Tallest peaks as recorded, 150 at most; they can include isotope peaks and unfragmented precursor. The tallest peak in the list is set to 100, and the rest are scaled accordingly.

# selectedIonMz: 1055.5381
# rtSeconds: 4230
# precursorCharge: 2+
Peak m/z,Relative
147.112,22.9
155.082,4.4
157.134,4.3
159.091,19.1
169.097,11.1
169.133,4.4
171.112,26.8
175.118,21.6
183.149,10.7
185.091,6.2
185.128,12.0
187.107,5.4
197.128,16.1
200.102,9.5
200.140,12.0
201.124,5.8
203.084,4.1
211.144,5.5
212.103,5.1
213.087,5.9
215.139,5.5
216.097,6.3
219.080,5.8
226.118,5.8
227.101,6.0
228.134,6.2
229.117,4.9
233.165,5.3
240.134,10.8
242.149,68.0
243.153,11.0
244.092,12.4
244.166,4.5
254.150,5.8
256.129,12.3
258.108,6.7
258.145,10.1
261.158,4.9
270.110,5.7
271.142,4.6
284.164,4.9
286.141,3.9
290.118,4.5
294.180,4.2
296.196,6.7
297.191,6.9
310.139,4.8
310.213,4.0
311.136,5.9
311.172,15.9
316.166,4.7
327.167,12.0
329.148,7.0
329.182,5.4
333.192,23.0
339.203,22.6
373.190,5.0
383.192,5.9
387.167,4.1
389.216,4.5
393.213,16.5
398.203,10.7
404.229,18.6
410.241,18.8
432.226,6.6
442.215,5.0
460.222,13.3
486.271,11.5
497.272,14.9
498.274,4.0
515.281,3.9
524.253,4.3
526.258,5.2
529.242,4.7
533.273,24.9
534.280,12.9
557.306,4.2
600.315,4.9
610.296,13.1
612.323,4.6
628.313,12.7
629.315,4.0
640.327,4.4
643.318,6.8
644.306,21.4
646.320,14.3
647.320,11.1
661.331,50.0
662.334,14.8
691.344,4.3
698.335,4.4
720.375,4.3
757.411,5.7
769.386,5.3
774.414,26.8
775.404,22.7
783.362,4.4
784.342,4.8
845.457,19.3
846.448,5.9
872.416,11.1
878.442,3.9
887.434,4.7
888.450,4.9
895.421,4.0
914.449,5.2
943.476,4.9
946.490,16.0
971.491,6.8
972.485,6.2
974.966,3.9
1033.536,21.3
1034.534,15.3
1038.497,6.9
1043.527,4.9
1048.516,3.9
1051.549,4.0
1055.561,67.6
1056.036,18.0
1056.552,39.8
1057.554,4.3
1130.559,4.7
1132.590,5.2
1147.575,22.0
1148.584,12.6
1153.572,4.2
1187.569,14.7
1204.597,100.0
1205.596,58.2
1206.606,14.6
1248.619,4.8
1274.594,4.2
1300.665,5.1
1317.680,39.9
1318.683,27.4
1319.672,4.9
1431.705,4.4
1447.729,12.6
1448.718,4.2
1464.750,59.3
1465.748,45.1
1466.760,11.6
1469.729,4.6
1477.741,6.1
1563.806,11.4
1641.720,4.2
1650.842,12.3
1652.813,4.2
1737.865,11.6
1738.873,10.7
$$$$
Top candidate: GLAMSSVFIGNSTAIQEAWK [almost certain, 99%]
Molecular formula: C94H148N24O29S | Calculated monoisotopic mass: 2109.0565 Da | Error: +2.4 ppm | Explained intensity: 58% | Cleavages seen: 18 of 19 | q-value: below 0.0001 | Precursor neutral mass: 2109.062 Da
Peak labels:
  1204.597 y11
  242.149 b3
  1464.750 y13
  1205.596 y11 13C
  661.331 y5
  1465.748 y13 13C
  1317.680 y12
  1318.683 y12 13C
  171.112 b2
  774.414 y6
  533.273 y4
  333.192 y2
  147.112 y1
  1147.575 y10
  644.306 y5-NH3
  1033.536 y9
  845.457 y7
  159.091 imm. W
  404.229 y3
  946.490 y8
  1034.534 y9 13C
  662.334 y5 13C
  1187.569 y11-NH3
  1206.606 y11 13C2
  646.320 b7
  460.222 b5
  534.280 y4 13C
  628.313 b7-H2O
  1148.584 y10 13C
  1447.729 y13-NH3
  1650.842 y15
  185.128 int LA
  1737.865 y16
  1466.760 y13 13C2
  1563.806 y14
  647.320 b7 13C
  169.097 int SV-H2O
  243.153 b3 13C
  1738.873 y16 13C
  329.148 int QEA
  643.318 y5-H2O
  258.108 int QE
  432.226 a5
  311.136 int QEA-H2O
  219.080 int MS
  187.107 int SV
  233.165 int FI-CO
  1300.665 y12-NH3
  442.215 b5-H2O
  373.190 b4
  261.158 int FI
  1130.559 y10-NH3
  529.242 b6-H2O
  316.166 y2-NH3
  290.118 int AMS
  157.134 int LA-CO
  387.167 int EAW
  203.084 int AM
  629.315 b7-H2O 13C

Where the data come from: Organism: Phaeodactylum tricornutum. Experimental condition: material: cells. The digesting enzyme was trypsin. The spectra were recorded on Q Exactive Plus.